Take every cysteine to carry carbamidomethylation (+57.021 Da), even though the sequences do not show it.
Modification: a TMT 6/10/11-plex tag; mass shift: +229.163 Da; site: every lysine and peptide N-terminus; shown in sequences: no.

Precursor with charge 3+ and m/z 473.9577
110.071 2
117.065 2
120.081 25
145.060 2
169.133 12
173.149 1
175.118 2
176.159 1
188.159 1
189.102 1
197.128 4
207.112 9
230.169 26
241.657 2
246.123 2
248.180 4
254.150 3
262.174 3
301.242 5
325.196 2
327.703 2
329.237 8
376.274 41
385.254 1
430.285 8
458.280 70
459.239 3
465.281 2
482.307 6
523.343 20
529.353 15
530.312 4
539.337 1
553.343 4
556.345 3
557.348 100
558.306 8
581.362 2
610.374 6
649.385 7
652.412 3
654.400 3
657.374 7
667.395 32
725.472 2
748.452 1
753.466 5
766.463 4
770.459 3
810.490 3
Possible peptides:
- VEVPVGSFK, 99%
Mods: only the fixed ones
Molecular formula: C61[13C]8H112N12[15N]2O17
Theoretical neutral mass: 1418.8539 Da
Precursor error: -1.8 ppm
Bonds covered: 8 of 8
Protein: Plectin (Plec, Q9QXS1)
Protein positions: 3383-3391
Observed mass: 1418.851 Da
Ion assignments:
* 117.065 = int(GS-CO)
* 120.081 = immonium F
* 145.060 = int(GS)
* 169.133 = int(VP-CO)
* 197.128 = int(VP)
* 230.169 = cleaved tag
* 254.150 = int(PVG)
* 262.174 = y2 2+
* 301.242 = a1
* 325.196 = y4-H2O 2+
* 329.237 = b1
* 376.274 = y1
* 430.285 = a2
* 458.280 = b2
* 523.343 = y2
* 529.353 = a3
* 539.337 = b3-H2O
* 557.348 = b3
* 610.374 = y3
* 649.385 = y4-H2O
* 654.400 = b4
* 667.395 = y4
* 725.472 = a5
* 748.452 = y5-H2O
* 753.466 = b5
* 766.463 = y5
* 810.490 = b6

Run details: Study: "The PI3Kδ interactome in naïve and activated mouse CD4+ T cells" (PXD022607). The sample comes from Mus musculus. Experimental condition: material: CD4+ T cell blasts; extract: streptavidin affinity purification; mixed: p110δ-AviTag vs control pull-down, unstimulated vs TCR-stimulated. Proteolysis was carried out with trypsin. Note that the data were acquired on Q Exactive Plus with HCD fragmentation.